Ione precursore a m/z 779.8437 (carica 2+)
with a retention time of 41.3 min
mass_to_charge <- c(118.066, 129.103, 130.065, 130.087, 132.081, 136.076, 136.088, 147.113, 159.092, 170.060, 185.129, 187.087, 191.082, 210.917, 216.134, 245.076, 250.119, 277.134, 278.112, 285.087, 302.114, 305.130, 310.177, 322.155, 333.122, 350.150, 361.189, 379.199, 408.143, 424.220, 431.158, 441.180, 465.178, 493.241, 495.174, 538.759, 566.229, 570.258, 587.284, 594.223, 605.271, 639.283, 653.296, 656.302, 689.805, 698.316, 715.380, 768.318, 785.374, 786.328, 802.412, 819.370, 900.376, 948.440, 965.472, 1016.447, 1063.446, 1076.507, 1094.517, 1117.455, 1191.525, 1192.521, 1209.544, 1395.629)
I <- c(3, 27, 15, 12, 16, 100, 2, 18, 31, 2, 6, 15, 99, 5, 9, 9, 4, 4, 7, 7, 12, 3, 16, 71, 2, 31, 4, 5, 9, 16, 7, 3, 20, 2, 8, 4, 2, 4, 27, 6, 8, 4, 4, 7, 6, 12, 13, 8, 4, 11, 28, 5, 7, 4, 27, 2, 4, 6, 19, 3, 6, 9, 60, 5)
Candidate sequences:
  YWDEYSKYNYK (very high)
Formula: C75H95N15O22
Intensity explained: 74%
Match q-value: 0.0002
Protein: Uncharacterized protein (CD630_15810, Q186D6)
Protein's organism: Clostridioides difficile
Measured neutral mass: 1557.673 Da
Order not fixed by the main ion series: none
Explained peaks: y1-H2O 129.10 | y1-NH3 130.09 | imm. Y 136.08 | y1 147.11 | imm. W 159.09 | int. SK 216.13 | int. DE 245.08 | int. YN-CO 250.12 | int. YN 278.11 | int. WD 302.11 | y2 310.18 | a2 322.16 | b2 350.15 | int. YSK-H2O 361.19 | int. YSK 379.20 | int. DEY 408.14 | y3 424.22 | int. WDE 431.16 | int. YNY 441.18 | b3 465.18 | int. SKYN 493.24 | int. DEYS 495.17 | y8-H2O++ 538.76 | a4 566.23 | y4-NH3 570.26 | y4 587.28 | b4 594.22 | y9++ 605.27 | y10-NH3++ 689.81 | y10++ 698.32 | y5 715.38 | y6 802.41 | y7-NH3 948.44 | y7 965.47 | y8-H2O 1076.51 | y8 1094.52 | b8-H2O 1117.46 | y9-H2O 1191.53 | y9-NH3 1192.52 | y9 1209.54 | y10 1395.63

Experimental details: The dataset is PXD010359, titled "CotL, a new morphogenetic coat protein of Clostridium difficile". The sample was sourced from Clostridioides difficile 630. The study characterises CotL, a spore coat protein of Clostridioides difficile needed for assembly of the spore coat and exosporium. Shotgun proteomics of purified spores was used to identify spore proteins. Only one run, from strain 630 spores, is deposited here. Sample conditions: strain: 630; material: spores; extract: total spore proteins, urea 8 M. The sample was digested using trypsin. Spectra were acquired by HCD fragmentation; the instrument was Q Exactive HF.